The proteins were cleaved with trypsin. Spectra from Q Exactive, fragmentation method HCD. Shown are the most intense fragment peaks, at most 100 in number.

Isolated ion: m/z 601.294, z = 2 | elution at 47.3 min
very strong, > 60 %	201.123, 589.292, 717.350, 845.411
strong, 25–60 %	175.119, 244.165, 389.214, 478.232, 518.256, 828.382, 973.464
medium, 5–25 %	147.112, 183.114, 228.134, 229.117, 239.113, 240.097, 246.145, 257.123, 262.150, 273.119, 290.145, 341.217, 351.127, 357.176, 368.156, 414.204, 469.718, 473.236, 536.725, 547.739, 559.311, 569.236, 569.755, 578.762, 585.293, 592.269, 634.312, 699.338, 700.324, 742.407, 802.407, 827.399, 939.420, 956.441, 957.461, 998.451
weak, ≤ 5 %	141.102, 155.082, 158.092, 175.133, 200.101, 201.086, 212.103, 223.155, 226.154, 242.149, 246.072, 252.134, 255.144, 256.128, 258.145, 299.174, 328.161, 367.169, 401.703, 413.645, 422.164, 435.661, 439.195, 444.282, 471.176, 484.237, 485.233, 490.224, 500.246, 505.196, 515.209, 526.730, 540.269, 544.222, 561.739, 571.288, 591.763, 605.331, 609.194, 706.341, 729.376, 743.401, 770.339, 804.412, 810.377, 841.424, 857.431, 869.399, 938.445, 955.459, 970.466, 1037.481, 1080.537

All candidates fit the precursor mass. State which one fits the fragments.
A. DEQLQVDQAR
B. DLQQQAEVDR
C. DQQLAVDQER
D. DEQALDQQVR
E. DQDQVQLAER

B. How many b and y ions match? 3 for A, 11 for B, 3 for C, 1 for D and 2 for E.

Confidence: 99%
Assigned peaks: 158.092 = y1-NH3 | 175.119 = y1 | 200.101 = int QA | 201.086 = int AE | 201.123 = a2 | 229.117 = b2 | 242.149 = int LQ | 257.123 = int QQ | 273.119 = y2-NH3 | 290.145 = y2 | 328.161 = int QQA | 357.176 = b3 | 389.214 = y3 | 414.204 = y7-H2O++ | 478.232 = y8-H2O++ | 485.233 = b4 | 500.246 = y4-H2O | 518.256 = y4 | 571.288 = y5-H2O | 589.292 = y5 | 699.338 = y6-H2O | 700.324 = y6-NH3 | 717.350 = y6 | 827.399 = y7-H2O | 828.382 = y7-NH3 | 845.411 = y7 | 955.459 = y8-H2O | 956.441 = y8-NH3 | 973.464 = y8